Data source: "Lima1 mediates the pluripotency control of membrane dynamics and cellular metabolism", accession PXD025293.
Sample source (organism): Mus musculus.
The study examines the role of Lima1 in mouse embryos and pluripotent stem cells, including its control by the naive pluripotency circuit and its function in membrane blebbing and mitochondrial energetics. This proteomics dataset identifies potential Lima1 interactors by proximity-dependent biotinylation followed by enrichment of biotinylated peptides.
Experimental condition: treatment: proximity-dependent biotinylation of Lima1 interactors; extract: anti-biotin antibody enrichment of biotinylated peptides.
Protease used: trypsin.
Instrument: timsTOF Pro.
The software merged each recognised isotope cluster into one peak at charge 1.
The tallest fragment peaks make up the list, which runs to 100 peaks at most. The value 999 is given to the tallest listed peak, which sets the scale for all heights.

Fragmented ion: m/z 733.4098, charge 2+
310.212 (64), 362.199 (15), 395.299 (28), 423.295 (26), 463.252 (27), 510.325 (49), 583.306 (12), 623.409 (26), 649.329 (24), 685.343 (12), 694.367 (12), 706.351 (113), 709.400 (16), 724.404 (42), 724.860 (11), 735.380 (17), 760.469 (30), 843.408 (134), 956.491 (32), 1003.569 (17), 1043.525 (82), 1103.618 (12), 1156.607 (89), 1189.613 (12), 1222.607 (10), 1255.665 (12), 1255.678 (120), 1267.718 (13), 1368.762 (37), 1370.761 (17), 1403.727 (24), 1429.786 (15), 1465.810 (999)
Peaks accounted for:
- y4, 362.199
- y5 +T, 463.252
- y6 +W, 649.329
- y7 +G, 706.351
- y8 +H, 843.408
- y9 +L, 956.491
- y10 +S, 1043.525
- y11 +L, 1156.607
- y12 +V, 1255.678
- y13 +L, 1368.762
- b3 +PLV, 310.212
- b4 +L, 423.295
- b5 +S, 510.325
- b6 +L, 623.409
- b7 +H, 760.469
- b9 +GW, 1003.569
- a4, 395.299
- parent-H2O++, 724.404
- parent, 1465.810
Interpretation: PLVLSLHGWTGTGK 0.99
Formula: C68H108N18O18
Matched intensity: 91%
Bond coverage: 10 of 13
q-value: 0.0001
Organism: Mus musculus